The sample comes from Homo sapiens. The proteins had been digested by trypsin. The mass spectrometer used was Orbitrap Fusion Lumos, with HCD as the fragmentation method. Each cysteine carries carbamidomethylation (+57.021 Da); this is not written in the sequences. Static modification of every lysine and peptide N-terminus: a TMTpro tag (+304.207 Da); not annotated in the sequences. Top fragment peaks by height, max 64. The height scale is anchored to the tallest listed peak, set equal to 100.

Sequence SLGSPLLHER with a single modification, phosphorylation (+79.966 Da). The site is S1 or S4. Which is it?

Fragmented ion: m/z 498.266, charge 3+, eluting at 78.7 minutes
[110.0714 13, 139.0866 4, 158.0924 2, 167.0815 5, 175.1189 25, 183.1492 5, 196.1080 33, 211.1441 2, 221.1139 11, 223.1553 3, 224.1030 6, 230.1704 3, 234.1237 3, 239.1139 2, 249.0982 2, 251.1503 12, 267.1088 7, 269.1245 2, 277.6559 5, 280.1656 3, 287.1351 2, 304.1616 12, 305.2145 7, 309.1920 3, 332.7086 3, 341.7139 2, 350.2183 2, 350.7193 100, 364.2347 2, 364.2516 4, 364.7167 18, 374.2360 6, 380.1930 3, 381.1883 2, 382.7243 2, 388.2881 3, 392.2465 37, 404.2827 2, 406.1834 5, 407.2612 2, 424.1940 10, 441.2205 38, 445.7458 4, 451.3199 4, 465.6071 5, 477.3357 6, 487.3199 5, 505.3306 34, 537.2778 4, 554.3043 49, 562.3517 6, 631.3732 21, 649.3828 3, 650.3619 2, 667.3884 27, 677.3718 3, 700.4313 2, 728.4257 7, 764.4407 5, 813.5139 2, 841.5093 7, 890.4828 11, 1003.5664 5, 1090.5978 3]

With the modification on S4 there is a fit to b1 at 392.2465, b2 at 505.3306 and b3 at 562.3517; with it on S1 there is not. site: S4 | peptide: SLGS(ph)PLLHER.

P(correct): 99%
Peak labels: 175.1189 y1 | 304.1616 y2 | 441.2205 y3 | 221.1139 y3++ | 554.3043 y4 | 277.6559 y4++ | 667.3884 y5 | 764.4407 y6 | 382.7243 y6++ | 392.2465 b1 | 505.3306 b2 | 562.3517 b3 | 158.0924 y1-NH3 | 287.1351 y2-NH3 | 424.1940 y3-NH3 | 537.2778 y4-NH3 | 649.3828 y5-H2O | 650.3619 y5-NH3 | 890.4828 y8-H3PO4 | 445.7458 y8-H3PO4++ | 1003.5664 y9-H3PO4 | 487.3199 b2-H2O | 631.3732 b4-H3PO4 | 728.4257 b5-H3PO4 | 841.5093 b6-H3PO4 | 364.2516 a1 | 477.3357 a2 | 465.6071 p-H3PO4+++ | 183.1492 internal-PL-CO | 211.1441 internal-PL | 223.1553 internal-LH-CO | 239.1139 internal-HE-CO | 249.0982 internal-HE-H2O | 251.1503 internal-LH | 267.1088 internal-HE | 364.2347 internal-LLH | 380.1930 internal-LHE | 110.0714 H immonium | 305.2145 whole tag